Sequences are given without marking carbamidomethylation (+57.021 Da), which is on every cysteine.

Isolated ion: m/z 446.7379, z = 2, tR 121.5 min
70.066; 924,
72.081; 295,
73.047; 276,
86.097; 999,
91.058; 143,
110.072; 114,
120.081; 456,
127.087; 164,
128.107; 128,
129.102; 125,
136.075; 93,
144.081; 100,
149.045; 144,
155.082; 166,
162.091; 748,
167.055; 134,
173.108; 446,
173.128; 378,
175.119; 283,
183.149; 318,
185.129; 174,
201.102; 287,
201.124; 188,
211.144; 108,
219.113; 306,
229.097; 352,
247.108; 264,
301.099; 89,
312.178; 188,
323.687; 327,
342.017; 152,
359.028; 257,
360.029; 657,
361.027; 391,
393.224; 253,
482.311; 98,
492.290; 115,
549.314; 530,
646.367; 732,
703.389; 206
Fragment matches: 70.066 immonium P, 162.091 a1, 646.367 y6, 549.314 y5, 120.081 immonium F, 229.097 b2-18, 323.687 y6^2, 219.113 a2, 72.081 immonium V, 175.119 y1, 247.108 b2, 393.224 y3, 703.389 y7, 155.082 int. GP, 127.087 int. GP-28, 492.290 y4
Ranked matches: {"[+42.0106]-FGPGVAFR": "near certain, 99%"}
Calculated monoisotopic mass: 891.4603 Da
Mass error: +1.1 ppm
Matched intensity: 51%
Cleavages seen: 6 of 7
From protein: Keratin, type I cytoskeletal 19 (KRT19, P08727)
Protein's organism: Homo sapiens
Order taken from the database: A6-F7

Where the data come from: The sample was obtained from Homo sapiens. Digested with trypsin. The method of fragmentation was HCD.